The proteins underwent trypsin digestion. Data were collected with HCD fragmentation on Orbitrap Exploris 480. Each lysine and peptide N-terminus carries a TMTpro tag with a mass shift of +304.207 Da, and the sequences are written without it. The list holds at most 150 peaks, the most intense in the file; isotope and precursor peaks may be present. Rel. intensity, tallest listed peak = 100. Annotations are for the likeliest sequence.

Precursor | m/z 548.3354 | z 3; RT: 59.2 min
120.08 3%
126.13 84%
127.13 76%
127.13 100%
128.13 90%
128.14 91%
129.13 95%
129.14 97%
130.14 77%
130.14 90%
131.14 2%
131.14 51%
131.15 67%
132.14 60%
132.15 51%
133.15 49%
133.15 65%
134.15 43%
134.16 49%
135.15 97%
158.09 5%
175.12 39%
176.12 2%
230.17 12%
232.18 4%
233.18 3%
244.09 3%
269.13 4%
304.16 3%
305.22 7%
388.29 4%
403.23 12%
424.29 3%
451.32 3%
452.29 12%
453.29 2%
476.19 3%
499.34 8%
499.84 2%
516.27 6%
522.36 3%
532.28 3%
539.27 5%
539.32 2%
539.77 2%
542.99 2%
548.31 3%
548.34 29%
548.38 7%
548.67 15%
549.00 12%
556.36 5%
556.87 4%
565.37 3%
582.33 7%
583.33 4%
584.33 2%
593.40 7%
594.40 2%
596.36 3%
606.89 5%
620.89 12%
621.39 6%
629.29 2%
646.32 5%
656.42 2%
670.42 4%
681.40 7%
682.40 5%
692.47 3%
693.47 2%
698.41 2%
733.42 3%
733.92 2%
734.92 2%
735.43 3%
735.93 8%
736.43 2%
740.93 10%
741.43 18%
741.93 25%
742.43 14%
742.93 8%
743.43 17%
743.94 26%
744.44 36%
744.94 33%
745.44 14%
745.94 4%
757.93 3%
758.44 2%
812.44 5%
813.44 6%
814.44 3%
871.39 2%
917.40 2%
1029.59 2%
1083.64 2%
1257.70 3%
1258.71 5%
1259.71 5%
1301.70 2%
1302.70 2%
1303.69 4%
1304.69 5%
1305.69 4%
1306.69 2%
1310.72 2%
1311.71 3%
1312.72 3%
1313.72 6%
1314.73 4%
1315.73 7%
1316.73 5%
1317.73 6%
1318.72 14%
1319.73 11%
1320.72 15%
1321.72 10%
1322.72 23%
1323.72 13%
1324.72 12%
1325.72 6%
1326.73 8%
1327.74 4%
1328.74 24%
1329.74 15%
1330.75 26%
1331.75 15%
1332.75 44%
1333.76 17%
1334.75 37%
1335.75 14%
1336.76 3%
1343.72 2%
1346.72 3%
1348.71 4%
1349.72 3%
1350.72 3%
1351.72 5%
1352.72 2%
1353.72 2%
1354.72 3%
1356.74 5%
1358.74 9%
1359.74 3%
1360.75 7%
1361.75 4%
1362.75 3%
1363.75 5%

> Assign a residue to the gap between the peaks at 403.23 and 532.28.
The gap amounts to 129.05; the matching residue is glutamate (E) at residue mass 129.04.

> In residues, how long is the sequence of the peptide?
8 residues in total.

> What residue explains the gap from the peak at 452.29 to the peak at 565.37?
The distance between the peaks is 113.08, which fits the residue mass of leucine or isoleucine (L/I), 113.08.

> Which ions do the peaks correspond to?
[(120.08, "imm F"), (126.13, "tag reporter"), (127.13, "tag reporter"), (127.13, "tag reporter"), (128.13, "tag reporter"), (128.14, "tag reporter"), (129.13, "tag reporter"), (129.14, "tag reporter"), (130.14, "tag reporter"), (130.14, "tag reporter"), (131.14, "tag reporter"), (131.14, "tag reporter"), (131.15, "tag reporter"), (132.14, "tag reporter"), (132.15, "tag reporter"), (133.15, "tag reporter"), (133.15, "tag reporter"), (134.15, "tag reporter"), (134.16, "tag reporter"), (135.15, "tag reporter"), (158.09, "y1-17"), (175.12, "y1"), (176.12, "y1+i"), (304.16, "y2"), (305.22, "whole tag"), (403.23, "y3"), (424.29, "a1"), (452.29, "b1"), (453.29, "b1+i"), (499.34, "b3(2+)"), (499.84, "b3(2+)+i"), (532.28, "y4"), (548.34, "p(3+)"), (548.67, "p(3+)+i"), (549.00, "p(3+)+2i"), (556.36, "b4(2+)"), (556.87, "b4(2+)+i"), (565.37, "b2"), (596.36, "y7(2+)"), (620.89, "b5(2+)"), (621.39, "b5(2+)+i"), (629.29, "y5-17"), (646.32, "y5"), (670.42, "b6(2+)")]

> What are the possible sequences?
FLKNEVER
Reliability: near certain, 99%

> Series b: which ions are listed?
b1, b2, b3, b4, b5 and b6.

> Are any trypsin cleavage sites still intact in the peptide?
Cleavage did not occur after K3; the total is 1.